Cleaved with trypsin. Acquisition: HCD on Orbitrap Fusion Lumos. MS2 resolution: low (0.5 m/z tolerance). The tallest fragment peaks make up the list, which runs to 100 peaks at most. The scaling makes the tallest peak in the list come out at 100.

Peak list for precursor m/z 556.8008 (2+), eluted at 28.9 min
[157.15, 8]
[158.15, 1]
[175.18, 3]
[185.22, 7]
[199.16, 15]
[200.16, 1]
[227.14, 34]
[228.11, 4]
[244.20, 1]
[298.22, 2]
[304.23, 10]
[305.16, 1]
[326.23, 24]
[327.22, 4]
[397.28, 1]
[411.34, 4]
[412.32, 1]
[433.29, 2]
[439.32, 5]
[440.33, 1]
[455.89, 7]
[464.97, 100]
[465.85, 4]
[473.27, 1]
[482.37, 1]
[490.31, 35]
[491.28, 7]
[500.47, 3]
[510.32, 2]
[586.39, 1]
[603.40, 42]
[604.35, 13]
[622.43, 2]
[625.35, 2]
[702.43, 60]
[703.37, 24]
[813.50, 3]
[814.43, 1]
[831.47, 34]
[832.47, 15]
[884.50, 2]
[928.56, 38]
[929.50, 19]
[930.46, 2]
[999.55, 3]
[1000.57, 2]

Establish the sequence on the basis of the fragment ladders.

The 2+ precursor ion, m/z 556.8008, has neutral mass 1111.587 Da.

y ions read from the C-terminal end; the starting point is water plus a proton (19.018):
y1 175.18: +156.16 = R
y2 304.23: +129.05 = E
y3 433.29: +129.06 = E
y4 490.31: +57.02 = G
y5 603.40: +113.09 = L/I
y6 702.43: +99.03 = V
y7 831.47: +129.04 = E
y8 928.56: +97.09 = P
y9 999.55: +70.99 = A
Remaining mass between the last y ion and MH+: 113.04 = L/I

Series: b; read from: N-terminus; start: a proton (1.007):
b2 185.22: +184.21 = perhaps A + L/I, or P + S (order unknown)
b4 411.34: +226.12 = perhaps E + P, or L/I + L/I (order unknown)
b5 510.32: +98.98 = V

LAPEVIGEER, calculated mass 1111.587 Da, is the peptide that was matched. These steps cannot tell L from I.

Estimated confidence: 0.99
Matched peaks: y1-H2O or a2 (157.15) | y1 (175.18) | b2 (185.22) | y2 (304.23) | b4 (411.34) | b4 M+1 (412.32) | y3 (433.29) | y8-H2O(2+) (455.89) | y8(2+) (464.97) | y4 (490.31) | y4 M+1 (491.28) | y9(2+) (500.47) | b5 (510.32) | y5 (603.40) | y5 M+1 (604.35) | y6 (702.43) | y6 M+1 (703.37) | y7-H2O (813.50) | y7 (831.47) | y7 M+1 (832.47) | y8 (928.56) | y8 M+1 (929.50) | y9 (999.55) | y9 M+1 (1000.57)